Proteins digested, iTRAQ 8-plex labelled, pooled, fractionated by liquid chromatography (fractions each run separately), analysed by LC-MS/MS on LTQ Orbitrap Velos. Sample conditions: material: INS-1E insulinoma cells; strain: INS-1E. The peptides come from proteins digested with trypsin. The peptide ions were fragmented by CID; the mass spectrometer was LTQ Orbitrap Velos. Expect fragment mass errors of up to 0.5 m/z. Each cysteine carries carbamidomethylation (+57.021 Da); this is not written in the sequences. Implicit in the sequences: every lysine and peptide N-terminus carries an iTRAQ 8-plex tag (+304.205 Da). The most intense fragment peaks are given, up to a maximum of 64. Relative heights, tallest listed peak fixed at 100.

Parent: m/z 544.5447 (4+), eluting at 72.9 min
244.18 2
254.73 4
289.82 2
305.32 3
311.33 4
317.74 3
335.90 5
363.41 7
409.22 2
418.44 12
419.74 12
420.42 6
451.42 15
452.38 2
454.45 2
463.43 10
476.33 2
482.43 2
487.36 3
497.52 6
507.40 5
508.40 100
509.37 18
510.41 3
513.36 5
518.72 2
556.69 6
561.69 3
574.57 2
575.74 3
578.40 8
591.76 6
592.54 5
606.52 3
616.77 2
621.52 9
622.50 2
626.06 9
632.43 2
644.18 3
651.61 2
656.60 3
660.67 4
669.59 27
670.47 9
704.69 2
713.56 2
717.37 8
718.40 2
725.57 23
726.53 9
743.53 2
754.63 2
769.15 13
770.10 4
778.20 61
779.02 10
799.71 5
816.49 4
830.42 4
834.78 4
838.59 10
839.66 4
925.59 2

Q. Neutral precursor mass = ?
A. The neutral mass is 2174.150 Da, from (m/z − 1.00728) × 4.

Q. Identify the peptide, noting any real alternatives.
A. ICFLSQEENELGK
How sure: confident, 99%
Other contenders: none found

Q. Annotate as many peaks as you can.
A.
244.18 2 ?
254.73 4 ?
289.82 2 ?
305.32 3 ?
311.33 4 ?
317.74 3 ?
335.90 5 ?
363.41 7 ?
409.22 2 ?
418.44 12 b1
419.74 12 ?
420.42 6 ?
451.42 15 y1
452.38 2 y1 M+1
454.45 2 ?
463.43 10 b5(2+)
476.33 2 ?
482.43 2 ?
487.36 3 ?
497.52 6 y6(2+)
507.40 5 ?
508.40 100 y2
509.37 18 y2 M+1
510.41 3 ?
513.36 5 ?
518.72 2 ?
556.69 6 ?
561.69 3 ?
574.57 2 ?
575.74 3 ?
578.40 8 b2
591.76 6 ?
592.54 5 ?
606.52 3 ?
616.77 2 ?
621.52 9 y3
622.50 2 y3 M+1
626.06 9 y8(2+)
632.43 2 ?
644.18 3 ?
651.61 2 ?
656.60 3 ?
660.67 4 ?
669.59 27 y9(2+)
670.47 9 ?
704.69 2 ?
713.56 2 ?
717.37 8 ?
718.40 2 ?
725.57 23 b3
726.53 9 b3 M+1
743.53 2 ?
754.63 2 ?
769.15 13 b10-H2O(2+)
770.10 4 ?
778.20 61 b10(2+)
779.02 10 ?
799.71 5 y11(2+)
816.49 4 ?
830.42 4 ?
834.78 4 ?
838.59 10 b4
839.66 4 b4 M+1
925.59 2 b5

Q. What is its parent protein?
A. Islet cell autoantigen 1 (Ica1, Q63054, Rattus norvegicus), residues 83 to 95.

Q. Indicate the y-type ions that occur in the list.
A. y1, y2, y3, y6, y8, y9 and y11.

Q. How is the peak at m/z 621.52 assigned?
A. Peak m/z 621.52 -> y3: the last 3 residues (LGK), charge 1+.

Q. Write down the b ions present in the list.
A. b1, b2, b3, b4, b5 and b10.